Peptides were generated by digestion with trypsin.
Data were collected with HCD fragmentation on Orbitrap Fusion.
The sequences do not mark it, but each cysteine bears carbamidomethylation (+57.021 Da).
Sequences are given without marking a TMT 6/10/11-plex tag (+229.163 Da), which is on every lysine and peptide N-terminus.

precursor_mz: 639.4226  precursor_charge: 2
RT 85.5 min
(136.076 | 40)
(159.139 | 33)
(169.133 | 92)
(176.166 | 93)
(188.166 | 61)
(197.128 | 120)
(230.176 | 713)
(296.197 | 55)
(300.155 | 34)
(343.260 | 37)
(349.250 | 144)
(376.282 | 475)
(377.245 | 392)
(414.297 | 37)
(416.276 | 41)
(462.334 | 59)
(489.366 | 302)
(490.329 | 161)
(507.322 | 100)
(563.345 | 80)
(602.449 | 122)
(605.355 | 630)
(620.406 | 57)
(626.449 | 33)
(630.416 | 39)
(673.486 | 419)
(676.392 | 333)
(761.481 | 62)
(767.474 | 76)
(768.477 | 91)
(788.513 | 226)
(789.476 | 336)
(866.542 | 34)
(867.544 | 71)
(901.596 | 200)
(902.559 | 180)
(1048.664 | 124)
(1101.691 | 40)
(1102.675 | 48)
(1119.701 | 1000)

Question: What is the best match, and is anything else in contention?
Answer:
1. FIDAIIK (prob. 99%)

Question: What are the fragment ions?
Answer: 300.16 -> int. IDA | 349.25 -> a1 | 376.28 -> y1 | 377.25 -> b1 | 462.33 -> a2 | 489.37 -> y2 | 490.33 -> b2 | 602.45 -> y3 | 605.36 -> b3 | 630.42 -> precursor-H2O++ | 673.49 -> y4 | 676.39 -> b4 | 761.48 -> a5 | 788.51 -> y5 | 789.48 -> b5 | 901.60 -> y6 | 902.56 -> b6

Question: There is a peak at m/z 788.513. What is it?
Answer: Peak m/z 788.513 -> y5: the last 5 residues (DAIIK), charge 1+.

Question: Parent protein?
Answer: Trigger factor (tig, P0A851), residues 75 to 81.